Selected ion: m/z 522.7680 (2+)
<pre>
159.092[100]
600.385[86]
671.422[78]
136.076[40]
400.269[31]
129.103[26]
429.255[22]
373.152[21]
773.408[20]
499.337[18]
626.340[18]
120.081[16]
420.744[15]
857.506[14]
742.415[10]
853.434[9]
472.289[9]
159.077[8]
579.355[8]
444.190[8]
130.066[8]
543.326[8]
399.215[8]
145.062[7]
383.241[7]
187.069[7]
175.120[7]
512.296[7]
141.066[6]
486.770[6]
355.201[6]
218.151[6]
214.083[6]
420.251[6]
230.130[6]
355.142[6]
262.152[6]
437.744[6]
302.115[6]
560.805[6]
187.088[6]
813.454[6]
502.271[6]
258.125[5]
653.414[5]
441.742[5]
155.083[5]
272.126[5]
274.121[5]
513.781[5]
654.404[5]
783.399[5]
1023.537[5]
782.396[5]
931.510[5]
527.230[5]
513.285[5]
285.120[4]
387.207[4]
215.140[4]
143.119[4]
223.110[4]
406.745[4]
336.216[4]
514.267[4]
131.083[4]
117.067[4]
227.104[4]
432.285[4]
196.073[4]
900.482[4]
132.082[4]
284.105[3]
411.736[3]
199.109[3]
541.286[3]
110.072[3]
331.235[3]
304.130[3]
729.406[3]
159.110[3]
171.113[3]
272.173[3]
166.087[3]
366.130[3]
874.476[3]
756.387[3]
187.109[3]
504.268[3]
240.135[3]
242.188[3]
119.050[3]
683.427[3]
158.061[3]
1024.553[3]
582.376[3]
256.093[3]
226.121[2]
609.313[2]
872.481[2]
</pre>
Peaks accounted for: y1 +R at 175.120, y2 +S at 262.152, y3 +H at 399.215, y4 +L at 512.296, y5 +N at 626.340, y6 +F at 773.408, y6 2+ at 387.207, y7 +V at 872.481, b3 +GDV at 272.126, y5-NH3 at 609.313, y6-NH3 at 756.387, a2 at 145.062, immonium H at 110.072, immonium F at 120.081
Peptide matches:
1) GDVFNLHSR - 90%
Modified residues: none
Backbone bonds with an ion: 7 of 8
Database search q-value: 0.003
Order taken from the database: G1-D2

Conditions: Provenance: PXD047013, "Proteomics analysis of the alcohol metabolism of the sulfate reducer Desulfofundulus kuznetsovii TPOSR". The sample was obtained from Desulfofundulus sp. TPOSR. Sample details: strain: TPOSR (DSM 110707); genome: GCF_011393055.1; material: cells; treatment: lactate (20 mM) as electron donor; time: mid-exponential phase. Peptides were generated by digestion with trypsin. The instrument in this experiment was Orbitrap Exploris 480; ions were fragmented by HCD.